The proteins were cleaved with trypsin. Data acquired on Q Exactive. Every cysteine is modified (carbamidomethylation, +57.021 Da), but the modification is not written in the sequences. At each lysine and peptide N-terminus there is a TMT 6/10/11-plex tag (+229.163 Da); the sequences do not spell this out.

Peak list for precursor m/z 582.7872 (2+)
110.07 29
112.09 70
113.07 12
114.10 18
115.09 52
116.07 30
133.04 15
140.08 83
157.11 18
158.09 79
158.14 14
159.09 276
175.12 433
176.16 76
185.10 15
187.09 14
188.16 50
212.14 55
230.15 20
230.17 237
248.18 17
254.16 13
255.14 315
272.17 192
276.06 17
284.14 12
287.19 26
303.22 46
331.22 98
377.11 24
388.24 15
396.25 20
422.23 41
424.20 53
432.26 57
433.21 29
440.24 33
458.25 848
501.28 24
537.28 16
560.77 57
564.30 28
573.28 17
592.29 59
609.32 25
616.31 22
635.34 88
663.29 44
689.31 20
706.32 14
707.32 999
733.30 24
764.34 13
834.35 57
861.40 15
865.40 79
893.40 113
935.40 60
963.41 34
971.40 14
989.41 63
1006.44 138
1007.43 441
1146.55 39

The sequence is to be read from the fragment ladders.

The precursor at m/z 582.7872, charge 2+, has a neutral mass of 1163.560 Da.

In the y series, reading runs from the C-terminus and begins at water plus a proton (19.018):
y1 175.12: +156.10 = R
y2 272.17: +97.05 = P
y3 458.25: +186.08 = W
y4 573.28: +115.03 = D
y5 733.30: +160.02 = C(+57.02)
y6 834.35: +101.05 = T
Subtracting the last y ion from MH+: 330.22 = T with the terminal +229.16

The b-ion series, read from the N-terminus, with a start of 1.007 (one proton):
b1 331.22: +330.21 = T with the terminal +229.16
b2 432.26: +101.04 = T
b3 592.29: +160.03 = C(+57.02)
b4 707.32: +115.03 = D
b5 893.40: +186.08 = W
From the last b ion to the whole peptide (MH+ - H2O): 253.16 = maybe P + R; order not shown

The spectrum matches TTCDWPR, whose calculated mass is 1163.560 Da.

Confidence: 99%
What each peak is: 175.12 y1 +R, 272.17 y2 +P, 458.25 y3 +W, 573.28 y4 +D, 733.30 y5 +C, 834.35 y6 +T, 331.22 b1 +T, 432.26 b2 +T, 592.29 b3 +C, 707.32 b4 +D, 893.40 b5 +W, 157.11 y1-H2O, 158.09 y1-NH3, 254.16 y2-H2O, 255.14 y2-NH3, 440.24 y3-H2O, 689.31 b4-H2O, 303.22 a1, 564.30 a3, 865.40 a5, 276.06 int CD, 284.14 int WP, 377.11 int TCD, 112.09 Imm-R-NH3, 133.04 Imm-C(cam), 159.09 Imm-W, 230.17 cleaved tag